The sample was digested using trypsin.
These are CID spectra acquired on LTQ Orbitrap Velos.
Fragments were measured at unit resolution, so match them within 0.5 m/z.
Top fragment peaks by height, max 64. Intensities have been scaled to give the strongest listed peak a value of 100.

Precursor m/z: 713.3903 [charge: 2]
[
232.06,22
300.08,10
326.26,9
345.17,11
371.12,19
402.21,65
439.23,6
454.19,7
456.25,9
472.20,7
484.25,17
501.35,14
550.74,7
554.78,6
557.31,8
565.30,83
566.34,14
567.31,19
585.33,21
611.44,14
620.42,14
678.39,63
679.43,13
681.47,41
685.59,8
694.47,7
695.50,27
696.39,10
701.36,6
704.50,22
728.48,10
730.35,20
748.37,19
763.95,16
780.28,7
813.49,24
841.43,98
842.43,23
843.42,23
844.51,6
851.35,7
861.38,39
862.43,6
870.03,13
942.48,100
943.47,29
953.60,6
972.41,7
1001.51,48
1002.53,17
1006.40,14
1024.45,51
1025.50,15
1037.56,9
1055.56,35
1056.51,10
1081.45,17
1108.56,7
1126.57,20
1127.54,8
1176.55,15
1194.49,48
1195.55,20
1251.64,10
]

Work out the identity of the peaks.
y2 +GR = 232.06, y3 +I = 345.17, y4 +G = 402.21, y5 +Y = 565.30, y6 +I = 678.39, y7 +Y = 841.43, y8 +T = 942.48, y8^2 = 472.20, y9 +L = 1055.56, y10 +A = 1126.57, y11^2 +I = 620.42, b3 +GEI = 300.08, b4 +A = 371.12, b5 +L = 484.25, b6 +T = 585.33, b7 +Y = 748.37, b8 +I = 861.38, b9 +Y = 1024.45, b10 +G = 1081.45, b11 +I = 1194.49, b12 +G = 1251.64, y9-H2O = 1037.56, y10-H2O = 1108.56, y10-H2O^2 = 554.78, y11-H2O^2 = 611.44, b6-H2O = 567.31, b7-H2O = 730.35, b8-H2O = 843.42, b11-H2O = 1176.55, a5 = 456.25, a6 = 557.31, parent-H2O^2 = 704.50, y5+i = 566.34, y6+i = 679.43, y7+i = 842.43, b8-H2O+i = 844.51, b8+i = 862.43, y8+i = 943.47, b9+i = 1025.50, y9+i = 1056.51, y10+i = 1127.54, b11+i = 1195.55

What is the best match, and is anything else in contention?
GEIALTYIYGIGR
P(correct): 0.99
Alternative assignments: none

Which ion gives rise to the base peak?
The ion observed at m/z 942.48 is y8. It represents the last 8 residues (TYIYGIGR), charge 1+.

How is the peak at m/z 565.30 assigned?
The peak at m/z 565.30 is assigned to y5, which represents the last 5 residues (YGIGR), charge 1+.

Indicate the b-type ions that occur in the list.
b3, b4, b5, b6, b7, b8, b9, b10, b11 and b12.

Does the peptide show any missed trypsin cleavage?
No site was missed.